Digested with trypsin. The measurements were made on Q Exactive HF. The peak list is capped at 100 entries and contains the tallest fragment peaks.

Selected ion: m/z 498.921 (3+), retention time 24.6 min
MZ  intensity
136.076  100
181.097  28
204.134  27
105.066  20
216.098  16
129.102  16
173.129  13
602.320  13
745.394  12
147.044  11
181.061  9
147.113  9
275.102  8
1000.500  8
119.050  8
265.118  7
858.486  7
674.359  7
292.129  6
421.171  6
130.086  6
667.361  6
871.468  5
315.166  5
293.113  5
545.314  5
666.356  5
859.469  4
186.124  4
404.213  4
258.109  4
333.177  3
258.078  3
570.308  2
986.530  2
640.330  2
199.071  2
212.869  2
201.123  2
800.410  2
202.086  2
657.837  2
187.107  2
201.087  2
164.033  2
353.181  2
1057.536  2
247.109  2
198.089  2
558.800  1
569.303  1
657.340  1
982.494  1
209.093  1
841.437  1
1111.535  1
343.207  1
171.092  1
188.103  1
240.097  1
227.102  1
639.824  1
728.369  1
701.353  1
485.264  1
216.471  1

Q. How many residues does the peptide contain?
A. Number of residues: 13.

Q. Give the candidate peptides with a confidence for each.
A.
1. YQSINRETVAEGK (confidence 99%)

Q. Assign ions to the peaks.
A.
136.076: imm. Y
204.134: y2
216.098: internal QS
129.102: y1-H2O
173.129: internal SI-CO
602.320: y11^2
147.113: y1
275.102: b2-NH3
292.129: b2
130.086: y1-NH3
871.468: y8-H2O
315.166: y3-H2O
666.356: y12^2
186.124: y2-H2O
404.213: y4
258.109: internal AEG
333.177: y3
201.123: internal SI
657.837: y12-NH3^2
187.107: y2-NH3
201.087: internal AE
198.089: internal QS-H2O
558.800: y10^2
657.340: y12-H2O^2
188.103: internal QS-CO
240.097: internal AEG-H2O

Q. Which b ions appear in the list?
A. b2.